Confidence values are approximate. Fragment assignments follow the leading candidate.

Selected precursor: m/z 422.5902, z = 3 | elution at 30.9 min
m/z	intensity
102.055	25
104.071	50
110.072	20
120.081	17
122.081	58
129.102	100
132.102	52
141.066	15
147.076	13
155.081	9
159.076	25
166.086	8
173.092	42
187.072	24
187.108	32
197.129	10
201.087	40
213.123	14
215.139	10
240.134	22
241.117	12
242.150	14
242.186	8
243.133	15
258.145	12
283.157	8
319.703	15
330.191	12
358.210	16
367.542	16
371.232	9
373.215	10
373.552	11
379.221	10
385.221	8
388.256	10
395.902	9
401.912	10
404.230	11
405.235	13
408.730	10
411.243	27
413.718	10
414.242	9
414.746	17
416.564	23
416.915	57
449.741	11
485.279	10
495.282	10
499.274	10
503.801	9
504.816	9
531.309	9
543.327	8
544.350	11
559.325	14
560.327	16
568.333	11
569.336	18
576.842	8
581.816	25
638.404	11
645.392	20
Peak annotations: imm E 102.055, imm H 110.072, y1 132.102, b2-18 240.134, b2-17 241.117, y2-18 242.150, y2-17 243.133, b2 258.145, y5^2 319.703, b3 371.232, p-17^3 416.915, b8^2 503.801, y8^2 504.816, b9-17^2 559.325, y9-18^2 560.327, y9^2 569.336, y5 638.404
Top candidate: KELEKHKIQL
Assignment confidence: 99%
Alternative assignments: none in contention
PTMs: none; Chemical formula: C57H100N16O16; Precursor error: -1.2 ppm; Cleavages seen: 6 of 9; Protein: Dynactin subunit 1 (DCTN1, Q14203); Position in protein: 246-255; Taxon: Homo sapiens; Observed mass: 1264.749 Da; Stretches of unproven order: E4-K5, H6-I8

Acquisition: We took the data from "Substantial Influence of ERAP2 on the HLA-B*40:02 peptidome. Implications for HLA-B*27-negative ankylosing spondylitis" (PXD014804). This sample is of Homo sapiens origin. The sample: strain: HMy2.C1R transfected with HLA-B*40:02; material: B lymphoblastoid cells; extract: HLA class I-bound peptides (W6/32 immunoaffinity, acid elution). The workflow contained no protease digestion step. The spectra come from Q Exactive, and fragmentation was by HCD.